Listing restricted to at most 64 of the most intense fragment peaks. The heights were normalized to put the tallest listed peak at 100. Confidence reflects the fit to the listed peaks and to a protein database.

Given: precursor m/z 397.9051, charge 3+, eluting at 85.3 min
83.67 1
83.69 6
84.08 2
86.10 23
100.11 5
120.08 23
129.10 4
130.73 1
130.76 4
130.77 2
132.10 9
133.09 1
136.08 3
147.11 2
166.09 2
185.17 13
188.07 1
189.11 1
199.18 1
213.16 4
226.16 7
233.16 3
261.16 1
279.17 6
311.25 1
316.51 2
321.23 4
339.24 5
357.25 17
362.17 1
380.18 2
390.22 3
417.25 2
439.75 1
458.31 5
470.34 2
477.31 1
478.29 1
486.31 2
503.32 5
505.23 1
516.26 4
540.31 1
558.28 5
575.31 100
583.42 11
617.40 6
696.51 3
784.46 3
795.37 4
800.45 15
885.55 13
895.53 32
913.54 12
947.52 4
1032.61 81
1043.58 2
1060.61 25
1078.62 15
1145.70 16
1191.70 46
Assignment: RRFDPKLFL (confidence 99%)
Molecular formula: C57H90N16O12
Intensity explained: 73%
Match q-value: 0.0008
Protein match: Nuclear envelope integral membrane protein 1 (NEMP1, O14524)
Organism: Homo sapiens
Neutral mass: 1190.693 Da
Annotation:
b4 575.31
a8 1032.61
p 1191.70
b7-H2O 895.53
b8 1060.61
immonium F 120.08
immonium L/I 86.10
b6 800.45
a7 885.55
b7 913.54
y1 132.10
internal-PK 226.16
y5 617.40
y2 279.17
y4-NH3 503.32
internal-PKL 339.24
b4-NH3 558.28
internal-RFDP 516.26
internal-PKLF 486.31
immonium K-NH3 84.08
b8-NH3 1043.58
y2-H2O 261.16

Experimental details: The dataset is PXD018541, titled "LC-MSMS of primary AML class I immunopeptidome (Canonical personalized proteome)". This sample is of Homo sapiens origin. Experimental condition: material: xenograft tumor from NSG mouse; clinical group: acute myeloid leukemia; extract: MHC class I peptides. There was no protease digestion in this experiment. The instrument in this experiment was Q Exactive HF.